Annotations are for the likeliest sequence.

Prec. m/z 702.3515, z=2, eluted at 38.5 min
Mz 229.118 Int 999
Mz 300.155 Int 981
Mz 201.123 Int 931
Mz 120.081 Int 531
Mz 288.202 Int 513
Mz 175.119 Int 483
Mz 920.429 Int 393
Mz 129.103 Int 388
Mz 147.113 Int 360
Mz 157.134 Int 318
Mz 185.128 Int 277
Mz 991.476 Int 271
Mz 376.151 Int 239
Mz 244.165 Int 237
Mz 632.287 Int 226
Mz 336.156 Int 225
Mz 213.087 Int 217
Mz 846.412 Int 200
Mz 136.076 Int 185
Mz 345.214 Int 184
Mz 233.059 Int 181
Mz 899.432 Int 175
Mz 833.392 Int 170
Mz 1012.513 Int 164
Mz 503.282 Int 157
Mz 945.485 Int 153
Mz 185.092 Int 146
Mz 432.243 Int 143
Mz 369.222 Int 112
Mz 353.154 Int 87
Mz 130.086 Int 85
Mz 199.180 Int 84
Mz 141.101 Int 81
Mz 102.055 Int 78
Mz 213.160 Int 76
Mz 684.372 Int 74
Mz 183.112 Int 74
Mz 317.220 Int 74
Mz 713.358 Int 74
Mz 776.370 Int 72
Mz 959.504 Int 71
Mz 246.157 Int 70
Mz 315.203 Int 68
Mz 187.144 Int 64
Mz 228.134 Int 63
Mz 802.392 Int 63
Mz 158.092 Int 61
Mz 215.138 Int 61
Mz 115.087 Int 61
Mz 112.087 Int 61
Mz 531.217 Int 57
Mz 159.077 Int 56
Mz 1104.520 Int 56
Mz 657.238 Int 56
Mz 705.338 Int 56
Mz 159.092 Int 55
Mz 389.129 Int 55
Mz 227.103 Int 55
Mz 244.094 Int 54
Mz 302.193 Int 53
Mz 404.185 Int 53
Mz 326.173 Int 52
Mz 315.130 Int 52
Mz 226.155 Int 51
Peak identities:
- 147.11: y1 +K
- 317.22: y3 +AV
- 432.24: y4 +D
- 503.28: y5 +A
- 705.34: y7 +SD
- 776.37: y8 +A
- 833.39: y9 +G
- 920.43: y10 +S
- 991.48: y11 +A
- 229.12: b2 +DL
- 300.16: b3 +A
- 129.10: y1-H2O
- 130.09: y1-NH3
- 201.12: a2
- 389.13: SDAD internal
ID: DLALASGASDADAVK
How sure: 99%
Runners-up: none
PTMs: none
Elemental formula: C58H98N16O24
Share of listed intensity explained: 43%
Bonds covered: 11 of 14
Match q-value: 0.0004
Protein: Uncharacterized protein (PHATRDRAFT_44279, B7FTK2)
Position in protein: 530-544
Organism: Phaeodactylum tricornutum
Measured neutral mass: 1402.688 Da

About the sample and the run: Organism: Phaeodactylum tricornutum. The sample: strain: Pt1 CCMP2561; material: cells; time: 7 days. The proteins were cleaved with trypsin. Instrument: Q Exactive HF, HCD.